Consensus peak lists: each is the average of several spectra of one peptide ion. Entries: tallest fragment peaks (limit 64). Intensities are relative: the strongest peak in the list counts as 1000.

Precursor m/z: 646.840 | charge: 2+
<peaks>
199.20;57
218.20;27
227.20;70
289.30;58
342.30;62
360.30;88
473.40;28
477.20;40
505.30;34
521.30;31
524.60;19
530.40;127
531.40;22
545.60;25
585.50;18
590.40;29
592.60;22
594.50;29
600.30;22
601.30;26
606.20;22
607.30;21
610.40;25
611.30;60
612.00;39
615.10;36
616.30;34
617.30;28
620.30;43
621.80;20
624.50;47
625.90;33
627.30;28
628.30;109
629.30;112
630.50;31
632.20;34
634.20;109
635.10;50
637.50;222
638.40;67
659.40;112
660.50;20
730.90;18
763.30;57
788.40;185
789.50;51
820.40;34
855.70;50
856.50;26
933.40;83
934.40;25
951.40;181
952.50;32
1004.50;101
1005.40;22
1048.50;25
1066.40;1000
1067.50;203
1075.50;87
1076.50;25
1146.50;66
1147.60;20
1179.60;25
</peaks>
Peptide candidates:
1. IIDYEEGLAAAK (confidence 0.99)
Formula: C58H93N13O20; Calculated monoisotopic mass: 1291.6660 Da; Order not fixed by the main ion series: none
Matched peaks:
  1066.40 y10
  637.50 precursor-18^2
  1067.50 y10 M+1
  788.40 y8
  951.40 y9
  530.40 y6
  659.40 y7
  634.20 b5
  1004.50 b9
  360.30 y4
  1075.50 b10
  933.40 b8
  227.20 b2
  1146.50 b11
  289.30 y3
  763.30 b6
  199.20 a2
  789.50 y8 M+1
  635.10 b5 M+1
  477.20 a4
  505.30 b4
  820.40 b7
  952.50 y9 M+1
  590.40 y11^2
  473.40 y5
  218.20 y2
  1076.50 b10 M+1
  1048.50 y10-18
  1179.60 y11
  531.40 y6 M+1
  1005.40 b9 M+1
  606.20 a5
  1147.60 b11 M+1
  660.50 y7 M+1

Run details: Organism of origin: Schizosaccharomyces pombe. Fragmentation type: CID. Fragments were measured at unit resolution, so match them within 0.5 m/z.